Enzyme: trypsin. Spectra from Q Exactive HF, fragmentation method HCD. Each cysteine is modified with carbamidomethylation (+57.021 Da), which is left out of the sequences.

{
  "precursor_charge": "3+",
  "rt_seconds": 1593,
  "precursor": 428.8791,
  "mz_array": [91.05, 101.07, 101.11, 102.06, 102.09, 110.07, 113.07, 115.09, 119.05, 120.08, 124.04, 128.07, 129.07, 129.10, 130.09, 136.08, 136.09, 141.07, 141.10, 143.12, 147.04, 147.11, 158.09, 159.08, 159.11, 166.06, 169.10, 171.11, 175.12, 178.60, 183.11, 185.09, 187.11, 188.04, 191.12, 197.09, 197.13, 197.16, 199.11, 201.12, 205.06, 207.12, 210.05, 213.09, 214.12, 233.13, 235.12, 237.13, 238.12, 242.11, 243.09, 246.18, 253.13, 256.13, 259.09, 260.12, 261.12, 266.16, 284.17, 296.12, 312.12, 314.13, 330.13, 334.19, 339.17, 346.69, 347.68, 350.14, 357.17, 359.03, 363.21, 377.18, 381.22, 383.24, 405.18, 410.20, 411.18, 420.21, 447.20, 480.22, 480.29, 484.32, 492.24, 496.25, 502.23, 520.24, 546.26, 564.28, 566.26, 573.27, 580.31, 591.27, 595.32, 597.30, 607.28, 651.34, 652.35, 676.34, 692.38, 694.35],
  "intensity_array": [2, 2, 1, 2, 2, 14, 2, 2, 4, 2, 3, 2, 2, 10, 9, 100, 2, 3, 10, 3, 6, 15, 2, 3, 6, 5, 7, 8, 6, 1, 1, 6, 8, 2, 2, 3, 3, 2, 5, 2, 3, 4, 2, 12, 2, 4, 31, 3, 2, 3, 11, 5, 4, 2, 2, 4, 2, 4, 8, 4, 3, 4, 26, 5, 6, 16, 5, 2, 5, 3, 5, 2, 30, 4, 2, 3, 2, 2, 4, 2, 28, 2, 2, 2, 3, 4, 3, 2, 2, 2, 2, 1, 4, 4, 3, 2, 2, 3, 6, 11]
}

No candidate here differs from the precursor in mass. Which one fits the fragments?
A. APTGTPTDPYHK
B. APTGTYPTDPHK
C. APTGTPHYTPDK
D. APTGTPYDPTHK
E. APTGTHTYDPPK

The answer is B.

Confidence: high
Annotation: imm. Y 136.08, y3 381.22, y1 147.11, imm. H 110.07, y6 694.35, a2 141.10, y1-H2O 129.10, y1-NH3 130.09, y2 284.17, b2 169.10, y6-NH3++ 339.17, y3-H2O 363.21, y6++ 347.68, internal-PTD 314.13, y5 597.30, internal-PTGTY 520.24, y2-H2O 266.16, internal-TGT 260.12, internal-PTD-H2O 296.12, internal-TGT-H2O 242.11, y6-H2O 676.34, b5-H2O 410.20, internal-PTG 256.13, y3++ 191.12, internal-PTG-H2O 238.12, y4 496.25, b6-H2O 573.27, y7-H2O++ 420.21, b6 591.27, imm. K 101.11
Apparently also in the isolation window: YPDPHVK/2 at m/z 428.22, with y2 246.18, b2 261.12, y3 383.24, y4 480.29, y5 595.32, y6 692.38